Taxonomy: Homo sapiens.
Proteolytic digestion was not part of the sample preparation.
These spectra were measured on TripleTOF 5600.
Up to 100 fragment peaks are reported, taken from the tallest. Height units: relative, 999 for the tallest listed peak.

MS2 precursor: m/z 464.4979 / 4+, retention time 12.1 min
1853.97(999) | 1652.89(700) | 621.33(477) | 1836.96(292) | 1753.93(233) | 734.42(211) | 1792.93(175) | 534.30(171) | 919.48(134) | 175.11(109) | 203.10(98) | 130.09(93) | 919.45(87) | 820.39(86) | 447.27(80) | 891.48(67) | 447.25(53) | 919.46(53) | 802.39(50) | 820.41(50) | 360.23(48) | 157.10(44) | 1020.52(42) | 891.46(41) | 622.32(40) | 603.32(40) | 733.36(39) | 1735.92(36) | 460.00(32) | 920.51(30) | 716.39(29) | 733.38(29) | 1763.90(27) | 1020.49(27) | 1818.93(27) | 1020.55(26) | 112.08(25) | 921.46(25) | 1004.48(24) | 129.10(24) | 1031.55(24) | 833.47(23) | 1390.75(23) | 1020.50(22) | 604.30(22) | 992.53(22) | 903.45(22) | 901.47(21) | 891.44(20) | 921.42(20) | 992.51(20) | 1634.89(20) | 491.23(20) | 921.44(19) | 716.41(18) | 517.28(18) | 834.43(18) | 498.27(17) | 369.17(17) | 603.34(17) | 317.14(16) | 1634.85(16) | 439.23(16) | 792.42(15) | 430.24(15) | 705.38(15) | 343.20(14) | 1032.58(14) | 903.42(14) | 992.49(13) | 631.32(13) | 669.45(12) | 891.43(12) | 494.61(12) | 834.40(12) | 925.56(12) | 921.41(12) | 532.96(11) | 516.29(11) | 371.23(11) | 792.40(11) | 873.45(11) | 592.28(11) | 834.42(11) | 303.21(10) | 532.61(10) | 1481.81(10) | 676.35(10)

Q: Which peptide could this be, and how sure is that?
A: TTGNYRIESVLSSSGKR
Est. probability: 99%
Next best: none

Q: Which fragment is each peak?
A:
ion	m/z
y2	303.21
y3	360.23
y4	447.27
y5	534.30
y6	621.33
y7	734.42
y8	833.47
y9	920.51
y13	1481.81
y13(3+)	494.61
y14(3+)	532.61
y15	1652.89
y16	1753.93
y16(4+)	439.23
b2	203.10
y3-NH3	343.20
y4-NH3	430.24
y5-H2O	516.29
y5-NH3	517.28
y6-H2O	603.32
y6-NH3	604.30
y7-H2O	716.41
y10-H2O	1031.55
y15-H2O	1634.85
y16-H2O	1735.92
b9-H2O	1004.48
a2	175.11
prec-H2O(4+)	460.00
internal GNYR	491.23
y14(3+)+i	532.96